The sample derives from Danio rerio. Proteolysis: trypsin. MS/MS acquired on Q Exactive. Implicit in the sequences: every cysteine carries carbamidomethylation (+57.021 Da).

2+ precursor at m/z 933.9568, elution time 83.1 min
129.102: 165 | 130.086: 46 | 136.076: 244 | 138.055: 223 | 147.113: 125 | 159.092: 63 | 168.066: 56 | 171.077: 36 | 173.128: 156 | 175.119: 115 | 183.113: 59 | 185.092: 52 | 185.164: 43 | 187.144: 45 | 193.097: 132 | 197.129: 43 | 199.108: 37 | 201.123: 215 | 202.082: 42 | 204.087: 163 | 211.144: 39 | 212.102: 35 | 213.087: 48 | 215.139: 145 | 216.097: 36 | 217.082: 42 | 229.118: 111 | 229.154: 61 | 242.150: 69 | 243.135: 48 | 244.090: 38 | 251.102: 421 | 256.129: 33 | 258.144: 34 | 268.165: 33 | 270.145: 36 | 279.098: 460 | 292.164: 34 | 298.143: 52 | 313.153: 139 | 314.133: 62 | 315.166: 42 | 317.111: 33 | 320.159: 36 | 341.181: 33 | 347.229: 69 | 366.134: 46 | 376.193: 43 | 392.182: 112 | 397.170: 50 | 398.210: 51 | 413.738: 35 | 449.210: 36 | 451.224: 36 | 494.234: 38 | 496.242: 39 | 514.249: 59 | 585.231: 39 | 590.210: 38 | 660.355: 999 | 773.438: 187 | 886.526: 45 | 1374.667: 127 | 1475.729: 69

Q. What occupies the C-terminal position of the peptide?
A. The residue is lysine (K).

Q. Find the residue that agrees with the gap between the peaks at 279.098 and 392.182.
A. The gap equals 113.084 and corresponds to leucine or isoleucine (L/I), which has a residue mass of 113.084.

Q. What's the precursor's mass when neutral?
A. A neutral mass of 1865.899 Da follows from (m/z − 1.00728) × 2.

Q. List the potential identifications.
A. DYLTGDNSDIIPTDTVK (prob. 0.90)

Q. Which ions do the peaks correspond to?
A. 129.102 y1-H2O | 130.086 y1-NH3 | 136.076 imm. Y | 147.113 y1 | 173.128 int TV-CO | 183.113 int TV-H2O | 187.144 int LT-CO | 197.129 int LT-H2O | 199.108 int PT | 201.123 int TV | 202.082 int NS | 211.144 int IP | 215.139 int LT | 217.082 int TD | 229.118 int DI | 229.154 y2-NH3 | 251.102 a2 | 279.098 b2 | 314.133 int PTD | 317.111 int DNS | 347.229 y3 | 392.182 b3 | 514.249 int PTDTV | 660.355 y6 | 773.438 y7 | 886.526 y8 | 1374.667 y13 | 1475.729 y14

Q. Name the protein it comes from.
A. Uricase (uox, Q6DG85), residues 51 to 67.

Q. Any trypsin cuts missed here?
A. There are none.

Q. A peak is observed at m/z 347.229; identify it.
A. m/z 347.229 corresponds to y3, i.e. the last 3 residues (TVK), charge 1+.

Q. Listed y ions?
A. y1, y3, y6, y7, y8, y13 and y14.